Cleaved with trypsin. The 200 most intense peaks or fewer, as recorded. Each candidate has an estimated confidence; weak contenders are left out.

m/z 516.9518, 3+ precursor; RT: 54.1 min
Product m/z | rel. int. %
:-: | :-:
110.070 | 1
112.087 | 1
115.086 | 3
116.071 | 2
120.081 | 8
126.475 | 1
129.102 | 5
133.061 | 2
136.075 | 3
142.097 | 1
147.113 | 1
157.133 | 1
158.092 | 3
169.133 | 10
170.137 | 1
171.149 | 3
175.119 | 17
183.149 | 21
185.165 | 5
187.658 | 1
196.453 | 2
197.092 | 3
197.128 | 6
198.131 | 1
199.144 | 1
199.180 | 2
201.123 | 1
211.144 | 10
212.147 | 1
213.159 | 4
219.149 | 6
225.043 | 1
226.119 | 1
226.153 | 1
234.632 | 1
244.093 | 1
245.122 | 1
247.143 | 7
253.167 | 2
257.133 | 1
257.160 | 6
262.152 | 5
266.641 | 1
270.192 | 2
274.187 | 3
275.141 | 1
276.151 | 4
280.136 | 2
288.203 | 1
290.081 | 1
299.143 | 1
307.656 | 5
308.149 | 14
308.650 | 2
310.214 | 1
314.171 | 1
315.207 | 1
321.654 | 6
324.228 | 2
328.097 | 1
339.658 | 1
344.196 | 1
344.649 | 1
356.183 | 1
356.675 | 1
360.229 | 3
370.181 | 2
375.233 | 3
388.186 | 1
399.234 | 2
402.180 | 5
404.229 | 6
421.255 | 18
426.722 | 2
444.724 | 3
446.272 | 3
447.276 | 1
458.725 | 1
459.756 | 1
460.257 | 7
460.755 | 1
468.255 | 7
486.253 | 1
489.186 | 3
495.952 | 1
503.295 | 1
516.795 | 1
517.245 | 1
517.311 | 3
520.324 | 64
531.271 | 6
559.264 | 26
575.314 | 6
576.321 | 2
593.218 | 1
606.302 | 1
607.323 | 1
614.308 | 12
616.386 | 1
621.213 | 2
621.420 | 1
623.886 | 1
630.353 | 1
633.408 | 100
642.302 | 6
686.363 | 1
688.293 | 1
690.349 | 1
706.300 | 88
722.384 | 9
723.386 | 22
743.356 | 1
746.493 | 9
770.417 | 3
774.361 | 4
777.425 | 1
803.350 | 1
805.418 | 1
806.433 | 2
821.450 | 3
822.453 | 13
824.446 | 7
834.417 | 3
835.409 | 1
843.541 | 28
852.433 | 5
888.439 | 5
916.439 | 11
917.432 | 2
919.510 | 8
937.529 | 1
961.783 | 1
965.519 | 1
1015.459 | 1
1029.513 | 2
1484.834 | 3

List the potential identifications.
LREC[Carbamidomethyl]M[Oxidation]PLIVFVR
Confidence: 99%

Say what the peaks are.
633.408 y5, 706.300 b5, 520.324 y4, 843.541 y7, 559.264 b4, 421.255 y3, 175.119 y1, 916.439 b7, 746.493 y6, 120.081 immonium F, 247.143 internal-VF, 404.229 y3-17, 531.271 a4, 642.302 b5-64, 257.160 y2-17, 219.149 internal-VF-28, 402.180 b6^2+, 185.165 internal-IV-28, 888.439 a7, 852.433 b7-64, 213.159 internal-IV, 274.187 y2, 158.092 y1-17, 360.229 internal-IVF, 1029.513 b8, 280.136 b4^2+, 253.167 b2-17, 399.234 b3, 324.228 internal-PLI, 270.192 b2, 458.725 b7^2+, 688.293 b5-18, 616.386 y5-17, 503.295 y4-17, 803.350 b6, 593.218 internal-REC[Carbamidomethyl]M[Oxidation], 112.087 immonium R-17, 965.519 b8-64, 344.649 b5-18^2+, 290.081 internal-EC[Carbamidomethyl]
Probable second peptide in the scan: LPVFEAISR/2 at m/z 516.30, with 211.144 b2, 262.152 y2, 310.214 b3, 375.233 y3, 446.272 y4, 575.314 y5, 722.384 y6, 821.450 y7